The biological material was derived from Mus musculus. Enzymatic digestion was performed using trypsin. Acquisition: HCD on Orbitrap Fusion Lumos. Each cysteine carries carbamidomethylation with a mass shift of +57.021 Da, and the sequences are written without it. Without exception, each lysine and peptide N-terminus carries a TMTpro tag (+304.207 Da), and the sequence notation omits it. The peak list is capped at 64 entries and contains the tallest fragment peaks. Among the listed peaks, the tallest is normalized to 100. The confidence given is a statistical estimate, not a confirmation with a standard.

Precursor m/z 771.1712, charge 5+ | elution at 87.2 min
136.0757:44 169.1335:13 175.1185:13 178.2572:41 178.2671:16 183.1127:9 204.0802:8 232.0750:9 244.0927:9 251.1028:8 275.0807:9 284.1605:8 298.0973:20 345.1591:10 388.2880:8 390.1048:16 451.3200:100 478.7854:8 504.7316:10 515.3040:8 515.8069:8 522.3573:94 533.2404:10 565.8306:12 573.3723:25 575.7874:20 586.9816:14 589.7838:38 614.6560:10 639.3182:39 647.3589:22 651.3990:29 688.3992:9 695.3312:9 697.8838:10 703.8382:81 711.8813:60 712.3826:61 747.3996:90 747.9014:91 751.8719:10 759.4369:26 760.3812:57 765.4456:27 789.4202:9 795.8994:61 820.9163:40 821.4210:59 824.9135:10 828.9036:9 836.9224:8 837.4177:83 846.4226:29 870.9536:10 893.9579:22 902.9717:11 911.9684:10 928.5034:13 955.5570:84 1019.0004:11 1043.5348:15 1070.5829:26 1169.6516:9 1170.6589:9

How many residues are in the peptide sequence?
It has 28 residues.

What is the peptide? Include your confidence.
{"CHQYDGLVELATICALCNDSALDYNEAK": "90%"}

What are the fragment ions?
- imm Y, 136.0757
- int(CA-CO), 204.0802
- int(CA), 232.0750
- int(NE), 244.0927
- int(CN), 275.0807
- int(ICA), 345.1591
- int(CND), 390.1048
- y1, 451.3200
- b5++, 504.7316
- y2, 522.3573
- b6++, 533.2404
- b7++, 589.7838
- b8++, 639.3182
- y3, 651.3990
- b9-NH3++, 695.3312
- b9++, 703.8382
- b10-NH3++, 751.8719
- b10++, 760.3812
- y4, 765.4456
- b11++, 795.8994
- b12-H2O++, 837.4177
- b12++, 846.4226
- b13-H2O++, 893.9579
- b13++, 902.9717
- y5, 928.5034
- y6, 1043.5348